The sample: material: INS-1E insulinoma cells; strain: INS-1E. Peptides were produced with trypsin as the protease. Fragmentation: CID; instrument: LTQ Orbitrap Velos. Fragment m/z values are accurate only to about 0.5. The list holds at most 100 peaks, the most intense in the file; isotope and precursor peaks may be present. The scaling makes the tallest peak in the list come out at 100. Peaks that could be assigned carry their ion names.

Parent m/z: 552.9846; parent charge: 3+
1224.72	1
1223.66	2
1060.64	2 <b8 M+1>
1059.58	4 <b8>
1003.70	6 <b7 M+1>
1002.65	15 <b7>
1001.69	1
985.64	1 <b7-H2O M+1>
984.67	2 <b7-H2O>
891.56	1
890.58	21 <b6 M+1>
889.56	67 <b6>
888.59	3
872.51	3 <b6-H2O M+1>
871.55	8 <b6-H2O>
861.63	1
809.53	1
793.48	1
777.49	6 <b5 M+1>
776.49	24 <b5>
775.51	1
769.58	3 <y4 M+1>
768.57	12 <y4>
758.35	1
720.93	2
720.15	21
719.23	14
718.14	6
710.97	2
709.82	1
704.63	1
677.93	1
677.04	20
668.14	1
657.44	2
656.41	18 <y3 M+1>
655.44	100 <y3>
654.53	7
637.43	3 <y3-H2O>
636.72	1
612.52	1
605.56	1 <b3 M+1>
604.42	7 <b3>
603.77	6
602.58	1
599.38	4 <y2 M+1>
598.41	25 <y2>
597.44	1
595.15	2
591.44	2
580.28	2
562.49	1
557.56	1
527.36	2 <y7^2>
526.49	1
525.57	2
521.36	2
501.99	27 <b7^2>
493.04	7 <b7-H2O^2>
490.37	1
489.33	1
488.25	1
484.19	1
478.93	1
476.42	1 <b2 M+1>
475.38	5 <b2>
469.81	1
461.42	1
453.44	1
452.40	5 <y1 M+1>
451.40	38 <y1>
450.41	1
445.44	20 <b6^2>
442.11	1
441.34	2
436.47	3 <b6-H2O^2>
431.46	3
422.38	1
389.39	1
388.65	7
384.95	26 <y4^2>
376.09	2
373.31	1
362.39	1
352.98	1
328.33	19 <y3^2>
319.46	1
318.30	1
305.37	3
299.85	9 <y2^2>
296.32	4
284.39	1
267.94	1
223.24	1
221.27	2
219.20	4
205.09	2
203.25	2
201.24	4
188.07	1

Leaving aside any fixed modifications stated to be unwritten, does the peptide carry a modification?
Yes. On the peptide: an iTRAQ 8-plex tag on the N-terminus, oxidation on M9 and an iTRAQ 8-plex tag on K10.

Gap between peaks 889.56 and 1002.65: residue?
They sit 113.09 apart, and that matches leucine or isoleucine (L/I) (residue mass 113.08).

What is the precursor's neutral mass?
The value is 1655.932 Da, the product of (m/z − 1.00728) and 3.

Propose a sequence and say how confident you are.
{"[iTRAQ8plex]-GLEDGLLGM[Oxidation]K[iTRAQ8plex]": 0.99}

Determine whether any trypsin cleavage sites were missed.
There are none.

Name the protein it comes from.
peptidylprolyl isomerase (Fkbp15, A0A8I6A7U0, Rattus norvegicus), residues 240 to 249.